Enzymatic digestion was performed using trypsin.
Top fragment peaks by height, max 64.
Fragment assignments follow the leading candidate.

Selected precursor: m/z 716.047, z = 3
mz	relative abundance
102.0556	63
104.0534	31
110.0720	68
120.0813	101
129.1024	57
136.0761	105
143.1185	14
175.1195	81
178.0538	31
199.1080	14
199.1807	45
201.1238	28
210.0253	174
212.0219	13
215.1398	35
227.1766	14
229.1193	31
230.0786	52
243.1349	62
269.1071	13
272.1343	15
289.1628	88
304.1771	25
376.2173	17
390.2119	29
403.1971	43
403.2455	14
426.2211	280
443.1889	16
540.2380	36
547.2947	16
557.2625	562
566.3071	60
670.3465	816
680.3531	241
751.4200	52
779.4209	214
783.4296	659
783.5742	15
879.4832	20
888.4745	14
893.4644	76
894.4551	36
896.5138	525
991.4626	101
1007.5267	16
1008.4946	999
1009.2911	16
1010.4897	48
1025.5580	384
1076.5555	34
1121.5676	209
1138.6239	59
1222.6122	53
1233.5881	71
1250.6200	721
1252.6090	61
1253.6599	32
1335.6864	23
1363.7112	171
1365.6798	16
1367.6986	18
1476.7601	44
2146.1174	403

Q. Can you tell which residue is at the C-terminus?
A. Arginine (R).

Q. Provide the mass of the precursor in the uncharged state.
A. Mass (neutral) 2145.119 Da, computed as (m/z − 1.00728) × 3.

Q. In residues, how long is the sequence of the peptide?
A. Number of residues: 17.

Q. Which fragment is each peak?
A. 1008.49 [b8+], 670.35 [y5+], 1250.62 [b10+], 783.43 [y6+], 557.26 [y4+], 896.51 [y7+], 2146.12 [precursor+], 1025.56 [y8+], 426.22 [y3+], 680.35 [b5+], 779.42 [b6+], 1121.57 [b9+], 1363.71 [b11+], 136.08 [Y immonium], 991.46 [b8-NH3+], 120.08 [F immonium], 289.16 [y2+], 175.12 [y1+], 893.46 [b7+], 1233.59 [b10-NH3+], 110.07 [H immonium], 102.06 [E immonium], 243.13 [LE internal], 566.31 [b4+], 230.08 [ND internal], 199.18 [LL-CO internal], 540.24 [y4-NH3+], 215.14 [LE-CO internal], 1253.66 [y10+], 104.05 [M immonium], 229.12 [DL internal], 390.21 [b6++], 201.12 [DL-CO internal], 304.18 [b2+], 879.48 [y7-NH3+], 1367.70 [y11+], 443.19 [NVND internal], 272.13 [y2-NH3+], 227.18 [LL internal], 403.25 [b3+], 269.11 [MH internal]

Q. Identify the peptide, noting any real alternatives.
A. FRVYNVNDLELLLMHNR 0.99

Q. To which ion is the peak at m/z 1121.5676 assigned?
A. Assignment for m/z 1121.5676: b9+, i.e. the first 9 residues (FRVYNVNDL), charge 1+.

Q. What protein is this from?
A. Ribosomal protein L32, putative (ACA1_334790, L8GXK0), residues 75 to 91.

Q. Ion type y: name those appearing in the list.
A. y1, y2, y3, y4, y5, y6, y7, y8, y10 and y11.